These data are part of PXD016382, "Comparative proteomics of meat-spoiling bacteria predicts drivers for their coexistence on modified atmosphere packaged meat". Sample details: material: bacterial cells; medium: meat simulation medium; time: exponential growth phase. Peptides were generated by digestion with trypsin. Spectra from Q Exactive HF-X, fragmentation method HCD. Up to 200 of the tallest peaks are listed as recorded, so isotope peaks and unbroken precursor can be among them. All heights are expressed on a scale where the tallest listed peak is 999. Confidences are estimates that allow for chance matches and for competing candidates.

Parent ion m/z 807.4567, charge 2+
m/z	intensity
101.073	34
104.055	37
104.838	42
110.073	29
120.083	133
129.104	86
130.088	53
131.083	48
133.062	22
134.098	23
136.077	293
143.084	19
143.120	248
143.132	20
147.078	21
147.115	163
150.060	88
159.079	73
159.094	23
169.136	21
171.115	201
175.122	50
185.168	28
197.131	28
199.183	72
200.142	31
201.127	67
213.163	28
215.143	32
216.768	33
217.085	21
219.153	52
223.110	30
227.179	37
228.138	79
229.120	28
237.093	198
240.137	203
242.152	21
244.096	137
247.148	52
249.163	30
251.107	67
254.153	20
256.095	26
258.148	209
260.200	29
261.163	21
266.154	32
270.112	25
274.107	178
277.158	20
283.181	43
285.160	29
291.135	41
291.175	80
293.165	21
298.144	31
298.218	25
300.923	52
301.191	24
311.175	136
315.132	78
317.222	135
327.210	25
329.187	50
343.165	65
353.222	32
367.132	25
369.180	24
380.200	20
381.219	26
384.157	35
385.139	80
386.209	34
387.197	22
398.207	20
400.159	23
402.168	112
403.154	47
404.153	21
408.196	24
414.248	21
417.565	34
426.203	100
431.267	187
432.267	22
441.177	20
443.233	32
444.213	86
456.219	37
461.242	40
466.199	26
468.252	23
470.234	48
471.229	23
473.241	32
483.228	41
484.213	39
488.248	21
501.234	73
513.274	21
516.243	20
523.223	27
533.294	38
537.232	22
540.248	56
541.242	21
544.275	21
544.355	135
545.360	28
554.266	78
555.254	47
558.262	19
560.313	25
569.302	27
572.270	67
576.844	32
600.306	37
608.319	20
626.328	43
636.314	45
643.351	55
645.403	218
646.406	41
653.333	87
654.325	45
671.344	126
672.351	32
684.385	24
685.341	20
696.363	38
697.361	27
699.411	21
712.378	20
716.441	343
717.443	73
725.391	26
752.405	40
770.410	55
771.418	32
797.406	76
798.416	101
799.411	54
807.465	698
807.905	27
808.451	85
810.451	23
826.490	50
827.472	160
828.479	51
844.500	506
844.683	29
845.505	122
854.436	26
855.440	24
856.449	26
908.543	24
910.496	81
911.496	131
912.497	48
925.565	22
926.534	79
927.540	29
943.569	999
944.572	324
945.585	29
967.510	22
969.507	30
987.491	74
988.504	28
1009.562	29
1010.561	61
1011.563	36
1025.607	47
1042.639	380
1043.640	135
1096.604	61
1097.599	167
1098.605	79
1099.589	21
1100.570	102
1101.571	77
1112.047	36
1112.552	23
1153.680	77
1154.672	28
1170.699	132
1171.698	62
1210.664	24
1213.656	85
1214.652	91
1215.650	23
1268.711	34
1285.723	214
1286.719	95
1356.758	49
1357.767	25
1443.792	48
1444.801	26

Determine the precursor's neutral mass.
Multiplying (m/z − 1.00728) by 2 gives a neutral mass of 1612.899 Da.

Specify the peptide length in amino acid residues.
It has 16 residues.

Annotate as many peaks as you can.
ion	m/z
y1 +K	147.115
y2 +L	260.200
y3 +G	317.222
y4 +N	431.267
y5 +L	544.355
y6 +T	645.403
y7 +A	716.441
y8 +Q	844.500
y9 +V	943.569
y10 +V	1042.639
y11 +Q	1170.699
y12 +D	1285.723
y13 +A	1356.758
y14 +S	1443.792
b2 +GL	171.115
b3 +S	258.148
b4 +A	329.187
b5 +D	444.213
b6 +Q	572.270
b7 +V	671.344
b8 +V	770.410
b10 +QA	969.507
y1-H2O	129.104
y1-NH3	130.088
y7-NH3	699.411
y8-H2O	826.490
y8-NH3	827.472
y9-H2O	925.565
y9-NH3	926.534
y10-NH3	1025.607
y11-NH3	1153.680
y11-H2O 2+	576.844
y12-NH3	1268.711
b3-H2O	240.137
b4-H2O	311.175
b5-H2O	426.203
b6-H2O	554.266
b6-NH3	555.254
b7-H2O	653.333
b7-NH3	654.325
b8-H2O	752.405
a2	143.120
a4	301.191
a7	643.351
int(SA-CO)	131.083
int(SA)	159.079
int(TL-H2O)	197.131
int(QV-CO)	200.142
int(LS)	201.127
int(TL)	215.143
int(QV)	228.138
int(DQ)	244.096
int(SAD-H2O)	256.095
int(SAD)	274.107
int(LNG)	285.160
int(ADQ)	315.132
int(QVV)	327.210
int(DQV)	343.165
int(TLNG)	386.209
int(SADQ)	402.168
immonium Q	101.073
y4 13C	432.267
y5 13C	545.360
y6 13C	646.406
b7 13C	672.351
y7 13C	717.443
b8 13C	771.418
y8-NH3 13C	828.479
y8 13C	845.505
y9-NH3 13C	927.540
y9 13C	944.572
y10 13C	1043.640
y11 13C	1171.698
y12 13C	1286.719
y13 13C	1357.767
y14 13C	1444.801

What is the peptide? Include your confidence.
GLSADQVVQATLNGLK (prob. 0.99)
Likely also present: EGTDISVITYGAMVR/2 at m/z 806.42, with y1 175.122, b4 403.154, y5 533.294, y6 696.363, y7 797.406, y8 910.496, y9 1009.562